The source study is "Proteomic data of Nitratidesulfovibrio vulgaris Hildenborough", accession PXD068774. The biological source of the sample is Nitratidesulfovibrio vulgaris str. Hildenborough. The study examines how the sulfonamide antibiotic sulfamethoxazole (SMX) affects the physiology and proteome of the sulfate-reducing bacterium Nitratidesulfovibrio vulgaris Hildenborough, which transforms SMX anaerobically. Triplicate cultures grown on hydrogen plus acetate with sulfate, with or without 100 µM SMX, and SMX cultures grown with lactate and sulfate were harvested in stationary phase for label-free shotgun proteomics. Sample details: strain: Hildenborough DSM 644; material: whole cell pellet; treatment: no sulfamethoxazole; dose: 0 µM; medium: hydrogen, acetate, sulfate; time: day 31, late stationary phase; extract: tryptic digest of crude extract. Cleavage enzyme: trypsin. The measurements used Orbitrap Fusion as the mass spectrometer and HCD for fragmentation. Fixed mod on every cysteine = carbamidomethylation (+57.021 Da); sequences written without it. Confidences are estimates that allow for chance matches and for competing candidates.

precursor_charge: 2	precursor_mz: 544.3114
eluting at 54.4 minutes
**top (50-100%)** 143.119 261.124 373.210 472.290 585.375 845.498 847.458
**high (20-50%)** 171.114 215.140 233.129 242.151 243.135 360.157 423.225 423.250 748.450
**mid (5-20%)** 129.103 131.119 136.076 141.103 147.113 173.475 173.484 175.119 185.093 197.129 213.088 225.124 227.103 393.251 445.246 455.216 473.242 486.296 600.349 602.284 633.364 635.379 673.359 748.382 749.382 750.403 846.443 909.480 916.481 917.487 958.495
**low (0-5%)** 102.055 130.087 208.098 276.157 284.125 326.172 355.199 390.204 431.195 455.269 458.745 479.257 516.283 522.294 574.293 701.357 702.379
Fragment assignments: 472.290 y4+; 845.498 y7+; 585.375 y5+; 215.140 a2+; 423.250 y7++; 243.135 b2+; 225.124 b2-H2O+; 175.119 y1+; 136.076 imm. Y; 102.055 imm. E; 455.269 y4-NH3+; 479.257 y8-NH3++
Rank 1: LEPYLPISR (99%)
Mods: none | Chemical formula: C51H82N12O14 | Calculated mass: 1086.6073 Da | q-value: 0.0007 | Residues whose order the peaks leave open: L1-E2, P3-Y4, P6-S8
Likely also present: GIAPDFIPEK (2+), giving 147.113 y1+; 171.114 b2+; 242.151 b3+; 276.157 y2+; 373.210 y3+; 486.296 y4+; 633.364 y5+; 916.481 y8+